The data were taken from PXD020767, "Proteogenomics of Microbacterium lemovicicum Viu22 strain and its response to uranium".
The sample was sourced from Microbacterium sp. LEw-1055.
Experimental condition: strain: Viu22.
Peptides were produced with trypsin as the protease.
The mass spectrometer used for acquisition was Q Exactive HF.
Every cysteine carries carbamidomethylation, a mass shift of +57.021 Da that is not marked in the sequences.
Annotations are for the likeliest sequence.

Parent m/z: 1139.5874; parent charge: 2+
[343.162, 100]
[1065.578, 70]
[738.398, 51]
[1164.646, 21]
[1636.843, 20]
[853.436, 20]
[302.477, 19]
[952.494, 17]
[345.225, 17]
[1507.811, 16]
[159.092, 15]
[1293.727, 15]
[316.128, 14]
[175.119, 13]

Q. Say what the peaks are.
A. 175.119 y1; 345.225 y3; 738.398 y7; 853.436 y8; 952.494 y9; 1065.578 y10; 1164.646 y11; 1507.811 y14; 1636.843 y15; 343.162 b3; 316.128 int(WE); 159.092 immonium W

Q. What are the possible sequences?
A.
* LNDLWESQQVLVDQAGHAVR, 0.99